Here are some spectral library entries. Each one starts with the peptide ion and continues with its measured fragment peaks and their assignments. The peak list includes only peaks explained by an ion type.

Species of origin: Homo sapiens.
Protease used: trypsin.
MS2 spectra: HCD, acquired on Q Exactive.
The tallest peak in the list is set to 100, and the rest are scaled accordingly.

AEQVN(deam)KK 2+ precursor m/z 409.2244
173.09 100% a2 | 390.23 70% y3 | 275.21 51% y2 | 201.09 50% b2 | 244.13 41% int(N(deam)K) | 489.30 41% y4 | 617.36 38% y5 | 600.34 38% y5-NH3 | 129.10 33% y1-H2O | 364.70 23% y6-H2O²⁺ |
147.11 22% y1 | 329.15 19% b3 | 300.67 19% y5-NH3²⁺ | 746.40 13% y6 | 372.22 12% y3-H2O | 240.10 11% int(EQ-H2O) | 130.09 10% y1-NH3 | 257.20 7% y2-H2O | 343.20 7% int(VN(deam)K) | 258.11 6% int(EQ) |
200.14 5% int(QV-CO) | 728.40 5% y6-H2O | 309.19 4% y5²⁺ | 343.16 3% int(QVN(deam)) | 373.70 2% y6²⁺ | 400.22 2% p-H2O²⁺ | 228.14 2% int(QV)
Posterior probability: 99%